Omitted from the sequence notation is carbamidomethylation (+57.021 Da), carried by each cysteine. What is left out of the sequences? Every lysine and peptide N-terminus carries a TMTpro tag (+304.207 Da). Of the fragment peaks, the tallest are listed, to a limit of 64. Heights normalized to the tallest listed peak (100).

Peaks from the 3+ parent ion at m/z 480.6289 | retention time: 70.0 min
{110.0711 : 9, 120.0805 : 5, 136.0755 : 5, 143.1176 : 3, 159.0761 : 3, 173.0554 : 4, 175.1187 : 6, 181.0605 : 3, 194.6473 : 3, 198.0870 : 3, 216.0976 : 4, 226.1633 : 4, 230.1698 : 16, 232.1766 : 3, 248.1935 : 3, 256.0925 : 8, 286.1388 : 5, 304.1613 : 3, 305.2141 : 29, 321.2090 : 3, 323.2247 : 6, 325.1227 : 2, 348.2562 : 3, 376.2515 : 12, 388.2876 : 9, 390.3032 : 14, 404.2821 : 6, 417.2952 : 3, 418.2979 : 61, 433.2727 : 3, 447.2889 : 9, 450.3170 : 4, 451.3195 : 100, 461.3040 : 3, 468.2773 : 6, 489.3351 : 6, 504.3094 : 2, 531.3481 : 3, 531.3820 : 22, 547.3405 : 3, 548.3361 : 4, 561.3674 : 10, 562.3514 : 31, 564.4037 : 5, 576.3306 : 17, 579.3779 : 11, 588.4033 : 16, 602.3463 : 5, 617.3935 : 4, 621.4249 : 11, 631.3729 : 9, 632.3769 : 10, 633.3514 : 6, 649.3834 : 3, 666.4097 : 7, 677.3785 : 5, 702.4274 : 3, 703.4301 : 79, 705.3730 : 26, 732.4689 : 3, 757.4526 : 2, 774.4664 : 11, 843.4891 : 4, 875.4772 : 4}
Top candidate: LLGDASQK
Assignment confidence: 0.99
Mods: only the fixed ones
Calculated mass: 1438.8641 Da
Mass error: +0.6 ppm
Explained intensity: 61%
Cleavages seen: 7 of 7
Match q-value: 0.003
Measured neutral mass: 1438.865 Da
Annotation:
mz,ion
159.0761,AS internal
173.0554,GD internal
198.0870,SQ-H2O internal
216.0976,SQ internal
226.1633,y1++
286.1388,LGD internal
305.2141,cleaved tag
390.3032,a1+
418.2979,b1+
451.3195,y1+
531.3820,b2+
561.3674,y2-H2O+
562.3514,y2-NH3+
579.3779,y2+
588.4033,b3+
649.3834,y3-NH3+
666.4097,y3+
703.4301,b4+
774.4664,b5+
843.4891,b6-H2O+

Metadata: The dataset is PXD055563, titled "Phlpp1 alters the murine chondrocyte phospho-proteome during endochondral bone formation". The sample under study is from Mus musculus. The sample: material: chondrocytes; extract: total protein (unenriched); fraction: 01. The proteins underwent trypsin digestion. The data come from Orbitrap Fusion Lumos.